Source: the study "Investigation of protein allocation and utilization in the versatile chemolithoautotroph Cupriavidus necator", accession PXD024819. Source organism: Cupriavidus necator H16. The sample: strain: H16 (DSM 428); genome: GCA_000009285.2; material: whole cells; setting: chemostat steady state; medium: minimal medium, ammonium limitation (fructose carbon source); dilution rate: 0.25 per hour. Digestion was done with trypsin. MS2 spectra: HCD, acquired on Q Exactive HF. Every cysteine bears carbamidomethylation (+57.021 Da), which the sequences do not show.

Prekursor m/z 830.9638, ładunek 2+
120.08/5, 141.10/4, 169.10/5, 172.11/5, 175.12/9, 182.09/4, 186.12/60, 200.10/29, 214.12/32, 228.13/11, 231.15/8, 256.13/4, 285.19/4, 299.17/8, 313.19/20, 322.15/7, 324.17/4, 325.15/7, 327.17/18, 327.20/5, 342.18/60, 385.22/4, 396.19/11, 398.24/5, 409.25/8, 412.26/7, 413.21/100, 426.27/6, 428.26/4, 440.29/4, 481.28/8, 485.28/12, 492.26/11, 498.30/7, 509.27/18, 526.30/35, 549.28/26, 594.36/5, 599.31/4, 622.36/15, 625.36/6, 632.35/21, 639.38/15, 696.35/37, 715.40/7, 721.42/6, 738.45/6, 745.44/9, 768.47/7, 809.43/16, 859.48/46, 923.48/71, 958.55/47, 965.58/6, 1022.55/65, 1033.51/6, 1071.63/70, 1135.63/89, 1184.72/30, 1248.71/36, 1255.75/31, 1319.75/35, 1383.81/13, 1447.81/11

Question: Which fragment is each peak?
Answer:
m/z 120.08: imm. F
m/z 172.11: internal-QA-CO
m/z 175.12: y(1)
m/z 186.12: a(2)
m/z 200.10: internal-QA
m/z 214.12: b(2)
m/z 228.13: internal-VQ
m/z 299.17: internal-VQA
m/z 313.19: internal-QAI
m/z 322.15: y(2)
m/z 324.17: b(3)-H2O
m/z 325.15: b(3)-NH3
m/z 327.20: internal-LVN
m/z 342.18: b(3)
m/z 385.22: a(4)
m/z 396.19: b(4)-NH3
m/z 412.26: internal-VQAI
m/z 413.21: b(4)
m/z 426.27: internal-QAIL
m/z 428.26: y(4)-CH4SO
m/z 440.29: internal-ILVN
m/z 485.28: y(5)-CH4SO
m/z 492.26: y(4)
m/z 498.30: a(5)
m/z 509.27: b(5)-NH3
m/z 526.30: b(5)
m/z 549.28: y(5)
m/z 622.36: b(6)-NH3
m/z 632.35: y(6)-CH4SO
m/z 639.38: b(6)
m/z 696.35: y(6)
m/z 721.42: b(7)-NH3
m/z 738.45: b(7)
m/z 745.44: y(7)-CH4SO
m/z 809.43: y(7)
m/z 859.48: y(8)-CH4SO
m/z 923.48: y(8)
m/z 958.55: y(9)-CH4SO
m/z 965.58: b(9)
m/z 1022.55: y(9)
m/z 1071.63: y(10)-CH4SO
m/z 1135.63: y(10)
m/z 1184.72: y(11)-CH4SO
m/z 1248.71: y(11)
m/z 1255.75: y(12)-CH4SO
m/z 1319.75: y(12)
m/z 1383.81: y(13)-CH4SO
m/z 1447.81: y(13)

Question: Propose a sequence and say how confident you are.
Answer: NVQAILVNIFGGIM(+15.99)R
How sure: near certain, 99%

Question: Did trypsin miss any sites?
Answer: None were missed.